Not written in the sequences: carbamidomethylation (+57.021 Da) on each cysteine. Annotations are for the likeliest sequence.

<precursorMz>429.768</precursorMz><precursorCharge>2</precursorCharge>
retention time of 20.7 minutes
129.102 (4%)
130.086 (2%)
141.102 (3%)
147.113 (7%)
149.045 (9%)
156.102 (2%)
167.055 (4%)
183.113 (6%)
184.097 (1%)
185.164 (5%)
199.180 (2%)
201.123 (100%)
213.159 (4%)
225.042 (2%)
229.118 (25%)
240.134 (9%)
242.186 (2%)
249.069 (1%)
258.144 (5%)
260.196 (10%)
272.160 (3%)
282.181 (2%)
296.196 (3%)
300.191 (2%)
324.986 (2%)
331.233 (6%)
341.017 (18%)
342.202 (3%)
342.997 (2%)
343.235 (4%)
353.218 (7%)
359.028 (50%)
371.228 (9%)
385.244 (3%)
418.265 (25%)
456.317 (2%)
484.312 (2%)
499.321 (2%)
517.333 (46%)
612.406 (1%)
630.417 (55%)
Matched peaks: 129.102 [y1-H2O]; 130.086 [y1-NH3]; 147.113 [y1]; 185.164 [int IV-CO]; 201.123 [a2]; 213.159 [int IV]; 229.118 [b2]; 240.134 [int VSA-H2O]; 242.186 [y2-H2O]; 258.144 [int VSA]; 260.196 [y2]; 272.160 [int SAL]; 282.181 [int IVS-H2O]; 300.191 [int IVS]; 331.233 [y3]; 342.202 [b3]; 371.228 [int IVSA]; 418.265 [y4]; 499.321 [y5-H2O]; 517.333 [y5]; 612.406 [y6-H2O]; 630.417 [y6]
Best match: DLIVSALK, probability 0.99
Mods: none
Calculated mass: 857.5222 Da
Cleavages seen: 6 of 7
Organism: Homo sapiens
Precursor neutral mass: 857.521 Da
Stretches of unproven order: D1-L2

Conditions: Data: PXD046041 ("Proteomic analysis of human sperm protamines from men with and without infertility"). The sample was obtained from Homo sapiens. Sample conditions: material: sperm; extract: acid-extracted protamines, gel bands of protamine 1 and 2. For digestion, trypsin was used. Instrument for these spectra: Orbitrap Fusion Lumos.